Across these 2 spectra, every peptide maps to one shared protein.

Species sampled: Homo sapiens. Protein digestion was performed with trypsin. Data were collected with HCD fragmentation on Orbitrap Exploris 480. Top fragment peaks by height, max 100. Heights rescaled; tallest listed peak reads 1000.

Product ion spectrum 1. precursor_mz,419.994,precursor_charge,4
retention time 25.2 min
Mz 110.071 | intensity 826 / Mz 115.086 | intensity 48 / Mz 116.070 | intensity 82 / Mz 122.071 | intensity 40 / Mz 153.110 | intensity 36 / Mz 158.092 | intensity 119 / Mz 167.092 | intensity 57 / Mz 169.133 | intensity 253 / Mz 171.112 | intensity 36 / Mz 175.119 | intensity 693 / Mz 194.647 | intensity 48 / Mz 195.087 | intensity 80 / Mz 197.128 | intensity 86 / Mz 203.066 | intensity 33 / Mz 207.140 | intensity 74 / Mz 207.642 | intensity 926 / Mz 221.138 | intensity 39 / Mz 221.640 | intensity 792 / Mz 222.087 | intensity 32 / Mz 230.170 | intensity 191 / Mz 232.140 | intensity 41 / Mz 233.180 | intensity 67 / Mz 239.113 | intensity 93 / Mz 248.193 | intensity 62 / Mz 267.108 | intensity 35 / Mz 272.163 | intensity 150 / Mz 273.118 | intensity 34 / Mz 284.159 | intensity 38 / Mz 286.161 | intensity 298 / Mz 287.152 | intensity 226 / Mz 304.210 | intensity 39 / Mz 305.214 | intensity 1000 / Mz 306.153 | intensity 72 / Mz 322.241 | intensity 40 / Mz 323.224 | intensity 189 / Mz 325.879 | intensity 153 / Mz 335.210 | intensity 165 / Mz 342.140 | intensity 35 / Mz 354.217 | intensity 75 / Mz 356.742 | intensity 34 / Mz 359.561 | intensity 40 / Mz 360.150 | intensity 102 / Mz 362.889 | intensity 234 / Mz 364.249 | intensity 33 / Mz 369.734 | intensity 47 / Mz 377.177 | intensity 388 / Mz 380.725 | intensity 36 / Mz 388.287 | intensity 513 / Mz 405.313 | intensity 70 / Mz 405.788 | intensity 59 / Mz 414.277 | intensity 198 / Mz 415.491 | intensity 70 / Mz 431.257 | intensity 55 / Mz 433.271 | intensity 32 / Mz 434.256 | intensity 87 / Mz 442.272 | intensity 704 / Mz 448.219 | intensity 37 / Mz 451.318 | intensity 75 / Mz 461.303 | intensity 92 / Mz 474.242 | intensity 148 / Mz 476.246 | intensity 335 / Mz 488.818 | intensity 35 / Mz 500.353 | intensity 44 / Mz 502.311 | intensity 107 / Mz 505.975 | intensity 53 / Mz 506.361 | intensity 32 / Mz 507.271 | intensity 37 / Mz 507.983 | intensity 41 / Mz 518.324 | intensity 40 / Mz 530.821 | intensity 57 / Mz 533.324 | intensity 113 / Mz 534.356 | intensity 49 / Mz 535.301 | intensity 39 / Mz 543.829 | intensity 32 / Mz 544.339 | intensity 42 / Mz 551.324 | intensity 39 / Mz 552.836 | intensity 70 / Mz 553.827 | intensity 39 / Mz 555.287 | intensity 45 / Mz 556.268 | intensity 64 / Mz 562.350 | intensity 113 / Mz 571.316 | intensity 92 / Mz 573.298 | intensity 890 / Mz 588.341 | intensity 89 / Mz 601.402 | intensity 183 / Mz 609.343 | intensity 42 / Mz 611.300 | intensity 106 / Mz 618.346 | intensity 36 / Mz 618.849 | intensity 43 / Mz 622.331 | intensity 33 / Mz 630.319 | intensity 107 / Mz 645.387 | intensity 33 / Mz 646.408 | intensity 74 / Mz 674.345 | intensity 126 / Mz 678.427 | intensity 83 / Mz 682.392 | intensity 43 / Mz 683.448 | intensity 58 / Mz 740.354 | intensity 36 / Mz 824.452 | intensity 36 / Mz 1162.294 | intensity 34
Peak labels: 110.071 = immonium H; 158.092 = y1-NH3; 169.133 = internal-PV-CO; 175.119 = y1; 197.128 = internal-PV; 203.066 = internal-SD; 221.640 = b1(2+); 273.118 = y2-NH3; 284.159 = internal-PVS; 286.161 = b2(2+); 287.152 = y5(2+); 305.214 = tag ion; 335.210 = b3(3+); 360.150 = y3-NH3; 377.177 = y3; 414.277 = a1; 415.491 = precursor-H2O(4+); 442.272 = b1; 476.246 = y4; 502.311 = b3(2+); 506.361 = internal-K[TMTpro]T-CO; 534.356 = internal-K[TMTpro]T; 543.829 = b4-H2O(2+); 544.339 = internal-EK[TMTpro]-H2O; 552.836 = b4(2+); 553.827 = y7(2+); 555.287 = y5-H2O; 556.268 = y5-NH3; 562.350 = internal-EK[TMTpro]; 571.316 = b2; 573.298 = y5; 609.343 = y8-H2O(2+); 618.346 = y8(2+); 618.849 = y8(2+) M+1; 674.345 = y6
Peptide matches:
* [TMTpro]-HEK[TMTpro]TPVSDR [99%]

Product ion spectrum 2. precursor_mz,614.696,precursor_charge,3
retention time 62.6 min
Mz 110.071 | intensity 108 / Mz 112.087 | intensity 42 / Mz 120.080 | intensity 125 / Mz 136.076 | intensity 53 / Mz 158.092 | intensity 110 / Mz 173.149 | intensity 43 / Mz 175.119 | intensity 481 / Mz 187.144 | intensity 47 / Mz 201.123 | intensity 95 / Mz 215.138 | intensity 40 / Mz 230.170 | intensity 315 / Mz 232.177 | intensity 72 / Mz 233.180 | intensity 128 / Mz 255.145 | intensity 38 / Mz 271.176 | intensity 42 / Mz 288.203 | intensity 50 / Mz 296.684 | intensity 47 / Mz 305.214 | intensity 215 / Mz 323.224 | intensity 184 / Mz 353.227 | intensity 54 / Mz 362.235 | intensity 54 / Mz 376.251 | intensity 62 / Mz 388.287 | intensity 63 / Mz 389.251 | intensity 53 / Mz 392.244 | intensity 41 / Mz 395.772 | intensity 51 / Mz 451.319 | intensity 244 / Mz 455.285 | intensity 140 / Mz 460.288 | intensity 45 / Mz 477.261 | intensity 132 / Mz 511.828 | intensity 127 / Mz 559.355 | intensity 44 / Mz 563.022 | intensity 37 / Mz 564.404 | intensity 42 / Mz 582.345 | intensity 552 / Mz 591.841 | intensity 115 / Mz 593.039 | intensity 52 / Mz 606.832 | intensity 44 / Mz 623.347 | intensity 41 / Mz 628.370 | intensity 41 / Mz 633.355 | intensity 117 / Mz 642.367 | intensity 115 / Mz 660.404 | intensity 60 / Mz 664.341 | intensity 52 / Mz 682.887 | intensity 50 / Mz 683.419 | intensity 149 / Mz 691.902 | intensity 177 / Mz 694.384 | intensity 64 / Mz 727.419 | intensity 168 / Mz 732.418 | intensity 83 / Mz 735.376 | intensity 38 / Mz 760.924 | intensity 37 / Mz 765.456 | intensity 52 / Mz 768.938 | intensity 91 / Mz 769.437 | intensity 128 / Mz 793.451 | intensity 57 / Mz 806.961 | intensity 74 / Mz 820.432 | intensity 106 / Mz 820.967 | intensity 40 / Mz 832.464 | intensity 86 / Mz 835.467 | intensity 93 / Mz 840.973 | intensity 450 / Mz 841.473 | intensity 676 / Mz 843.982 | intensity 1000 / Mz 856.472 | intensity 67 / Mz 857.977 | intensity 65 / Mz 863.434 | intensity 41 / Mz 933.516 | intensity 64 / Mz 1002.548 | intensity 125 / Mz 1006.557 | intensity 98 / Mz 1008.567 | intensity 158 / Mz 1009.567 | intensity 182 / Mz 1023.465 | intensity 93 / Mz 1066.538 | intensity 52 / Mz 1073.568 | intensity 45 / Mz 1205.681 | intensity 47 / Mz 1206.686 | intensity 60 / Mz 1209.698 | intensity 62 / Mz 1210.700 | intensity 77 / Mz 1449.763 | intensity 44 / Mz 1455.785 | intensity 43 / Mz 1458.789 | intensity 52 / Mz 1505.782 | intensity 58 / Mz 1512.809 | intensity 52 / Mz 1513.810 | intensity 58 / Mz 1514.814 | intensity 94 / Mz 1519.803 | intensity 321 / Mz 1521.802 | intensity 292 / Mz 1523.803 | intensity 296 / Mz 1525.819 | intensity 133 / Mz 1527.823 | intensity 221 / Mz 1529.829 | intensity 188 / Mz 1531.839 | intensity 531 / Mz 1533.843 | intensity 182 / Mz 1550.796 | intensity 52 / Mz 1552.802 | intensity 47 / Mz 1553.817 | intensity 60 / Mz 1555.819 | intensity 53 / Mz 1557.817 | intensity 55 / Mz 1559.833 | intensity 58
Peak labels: 112.087 = immonium R-NH3; 158.092 = y1-NH3; 175.119 = y1; 271.176 = y2-NH3; 288.203 = y2; 305.214 = tag ion; 362.235 = b1; 389.251 = y3; 455.285 = b3(2+); 460.288 = y4; 477.261 = b2; 511.828 = b4(2+); 559.355 = y5; 591.841 = b5(2+); 633.355 = b6-H2O(2+); 642.367 = b6(2+); 660.404 = y6; 683.419 = y9(2+); 691.902 = b7(2+); 727.419 = b8(2+); 732.418 = y10-NH3(2+); 768.938 = b9-H2O(2+); 769.437 = b9-NH3(2+); 820.432 = y7; 933.516 = y8
Peptide matches:
* [TMTpro]-GDK[TMTpro]LC[Carbamidomethyl]TVATLR [99%]

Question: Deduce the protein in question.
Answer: Albumin (ALB, P02768).

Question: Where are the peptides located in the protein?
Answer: GDKLCTVATLR (95-105), HEKTPVSDR (488-496).

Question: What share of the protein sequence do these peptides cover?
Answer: Covered: 20 of 609 residues = 3%.